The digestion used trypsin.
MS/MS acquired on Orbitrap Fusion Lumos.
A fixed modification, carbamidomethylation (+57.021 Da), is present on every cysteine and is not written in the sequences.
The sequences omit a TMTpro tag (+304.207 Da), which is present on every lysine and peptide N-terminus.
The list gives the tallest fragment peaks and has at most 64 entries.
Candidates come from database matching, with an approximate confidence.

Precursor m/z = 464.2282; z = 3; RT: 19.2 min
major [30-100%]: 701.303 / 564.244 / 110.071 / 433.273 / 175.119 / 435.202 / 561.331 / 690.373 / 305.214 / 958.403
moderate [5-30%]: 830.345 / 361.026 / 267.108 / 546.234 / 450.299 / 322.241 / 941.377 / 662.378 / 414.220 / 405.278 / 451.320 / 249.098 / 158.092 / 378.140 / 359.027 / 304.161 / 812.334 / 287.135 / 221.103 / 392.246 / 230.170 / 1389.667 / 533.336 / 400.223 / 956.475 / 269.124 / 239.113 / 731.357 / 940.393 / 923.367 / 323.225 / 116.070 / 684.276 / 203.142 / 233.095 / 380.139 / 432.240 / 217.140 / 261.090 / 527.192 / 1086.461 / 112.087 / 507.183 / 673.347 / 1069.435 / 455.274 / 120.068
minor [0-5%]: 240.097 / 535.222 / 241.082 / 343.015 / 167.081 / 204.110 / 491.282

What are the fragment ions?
[(175.12, "y1"), (304.16, "y2"), (435.20, "y3"), (564.24, "y4"), (701.30, "y5"), (830.35, "y6"), (958.40, "y7"), (433.27, "b1"), (561.33, "b2"), (690.37, "b3"), (414.22, "b4(2+)"), (956.48, "b5"), (158.09, "y1-NH3"), (287.14, "y2-NH3"), (546.23, "y4-H2O"), (684.28, "y5-NH3"), (812.33, "y6-H2O"), (940.39, "y7-H2O"), (941.38, "y7-NH3"), (673.35, "b3-NH3"), (405.28, "a1"), (533.34, "a2"), (662.38, "a3"), (233.10, "internal EM-CO"), (239.11, "internal EH-CO"), (249.10, "internal EH-H2O"), (261.09, "internal EM"), (267.11, "internal EH"), (527.19, "internal EHEM"), (110.07, "imm H"), (112.09, "imm R-NH3"), (305.21, "intact tag")]

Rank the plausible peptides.
QQEHEMER
Probability correct: 99%

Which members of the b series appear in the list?
b1, b2, b3, b4 and b5.

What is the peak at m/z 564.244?
m/z 564.244 is identified as y4, representing the last 4 residues (EMER), charge 1+.